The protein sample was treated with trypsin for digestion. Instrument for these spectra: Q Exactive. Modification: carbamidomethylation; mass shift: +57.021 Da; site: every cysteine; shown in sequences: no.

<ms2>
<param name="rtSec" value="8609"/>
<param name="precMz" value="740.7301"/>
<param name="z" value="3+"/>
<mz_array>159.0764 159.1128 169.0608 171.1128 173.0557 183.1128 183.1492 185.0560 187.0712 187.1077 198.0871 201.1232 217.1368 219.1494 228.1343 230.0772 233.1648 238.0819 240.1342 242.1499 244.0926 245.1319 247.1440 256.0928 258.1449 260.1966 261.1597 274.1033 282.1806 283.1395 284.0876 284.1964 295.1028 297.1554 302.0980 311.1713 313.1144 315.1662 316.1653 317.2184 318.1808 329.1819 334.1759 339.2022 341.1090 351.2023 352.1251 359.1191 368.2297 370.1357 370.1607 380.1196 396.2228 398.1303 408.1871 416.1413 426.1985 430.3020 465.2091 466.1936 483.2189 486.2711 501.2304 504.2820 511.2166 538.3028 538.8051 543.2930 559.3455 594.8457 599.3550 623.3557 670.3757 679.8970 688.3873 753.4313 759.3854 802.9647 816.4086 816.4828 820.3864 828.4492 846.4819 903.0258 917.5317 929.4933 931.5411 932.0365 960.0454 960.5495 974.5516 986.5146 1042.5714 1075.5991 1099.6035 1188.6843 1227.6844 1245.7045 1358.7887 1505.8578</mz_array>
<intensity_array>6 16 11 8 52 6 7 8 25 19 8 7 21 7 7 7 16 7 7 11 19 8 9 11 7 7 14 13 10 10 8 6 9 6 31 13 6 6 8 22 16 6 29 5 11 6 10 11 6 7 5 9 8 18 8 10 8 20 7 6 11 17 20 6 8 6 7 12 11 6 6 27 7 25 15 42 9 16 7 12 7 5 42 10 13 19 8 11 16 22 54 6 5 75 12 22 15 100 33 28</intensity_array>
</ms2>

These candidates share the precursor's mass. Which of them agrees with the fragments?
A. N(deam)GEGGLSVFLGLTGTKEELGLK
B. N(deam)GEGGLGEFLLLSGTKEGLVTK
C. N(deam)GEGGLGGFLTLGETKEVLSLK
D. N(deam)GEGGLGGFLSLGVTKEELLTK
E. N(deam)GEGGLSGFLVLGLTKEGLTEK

Answer: A

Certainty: very high
Peaks accounted for: 159.08 int TG, 159.11 y3^2+, 169.06 int GE-18, 171.11 int GL, 173.06 b2, 183.11 int LS-18, 187.07 int GE, 187.11 int SV, 201.12 int LS, 219.15 int VF-28, 228.13 int GGL, 233.16 int FL-28, 240.13 int KE-18, 244.09 int GEG, 247.14 int VF, 258.14 int KE, 260.20 y2, 261.16 int FL, 274.10 a3, 284.09 b3-18, 284.20 int LGL, 302.10 b3, 315.17 int GGLS, 316.17 int SVF-18, 317.22 y3, 318.18 int FLG, 329.18 int GLTG, 334.18 int SVF, 341.11 b4-18, 359.12 b4, 398.13 b5-18, 416.14 b5, 430.30 y4, 511.22 b6-18, 538.30 y10^2+, 538.81 y10^2+ isotope, 559.35 y5, 594.85 y11^2+, 623.36 y12^2+, 670.38 y6-18, 679.90 y13^2+, 688.39 y6, 753.43 y14^2+, 802.96 y15^2+, 816.48 y7, 846.48 y16^2+, 903.03 y17^2+, 917.53 y8, 931.54 y18^2+, 932.04 y18^2+ isotope, 960.05 y19^2+, 960.55 y19^2+ isotope, 974.55 y9, 1075.60 y10, 1188.68 y11, 1227.68 y12-18, 1245.70 y12, 1358.79 y13, 1505.86 y14